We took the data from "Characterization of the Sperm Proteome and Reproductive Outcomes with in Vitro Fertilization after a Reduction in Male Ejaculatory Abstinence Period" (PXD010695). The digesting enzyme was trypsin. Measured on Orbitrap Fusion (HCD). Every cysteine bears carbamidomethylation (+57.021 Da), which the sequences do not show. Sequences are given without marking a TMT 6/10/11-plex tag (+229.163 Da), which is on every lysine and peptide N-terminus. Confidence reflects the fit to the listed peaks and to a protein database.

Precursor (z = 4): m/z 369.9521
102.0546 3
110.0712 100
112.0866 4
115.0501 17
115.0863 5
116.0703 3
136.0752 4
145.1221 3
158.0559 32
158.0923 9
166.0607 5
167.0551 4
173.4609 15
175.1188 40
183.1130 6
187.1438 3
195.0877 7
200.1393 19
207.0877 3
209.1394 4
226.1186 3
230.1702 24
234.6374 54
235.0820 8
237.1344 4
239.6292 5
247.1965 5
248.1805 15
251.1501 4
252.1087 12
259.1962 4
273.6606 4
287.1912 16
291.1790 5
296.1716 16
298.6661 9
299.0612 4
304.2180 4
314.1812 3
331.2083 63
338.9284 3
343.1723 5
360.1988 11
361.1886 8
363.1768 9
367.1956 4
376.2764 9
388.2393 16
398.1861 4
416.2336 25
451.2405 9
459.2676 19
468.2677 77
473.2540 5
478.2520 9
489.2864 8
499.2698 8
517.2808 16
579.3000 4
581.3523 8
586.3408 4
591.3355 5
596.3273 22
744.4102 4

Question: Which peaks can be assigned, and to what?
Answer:
102.05	Imm-E
110.07	Imm-H
112.09	Imm-R-NH3
158.09	y(1)-NH3
175.12	y(1)
230.17	cleaved tag
259.20	a(1)
287.19	b(1)
298.67	y(5)^2
343.17	y(3)-NH3
360.20	y(3)
367.20	y(6)^2
388.24	a(2)
416.23	b(2)
459.27	y(4)
489.29	a(3)
499.27	b(3)-H2O
517.28	b(3)
579.30	y(5)-NH3
596.33	y(5)
744.41	b(5)

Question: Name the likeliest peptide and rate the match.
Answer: GETLNHHVNAR [99%]

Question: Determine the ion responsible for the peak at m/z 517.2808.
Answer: m/z 517.2808, ion b(3), the first 3 residues (GET), charge 1+.

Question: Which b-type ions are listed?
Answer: b1, b2, b3 and b5.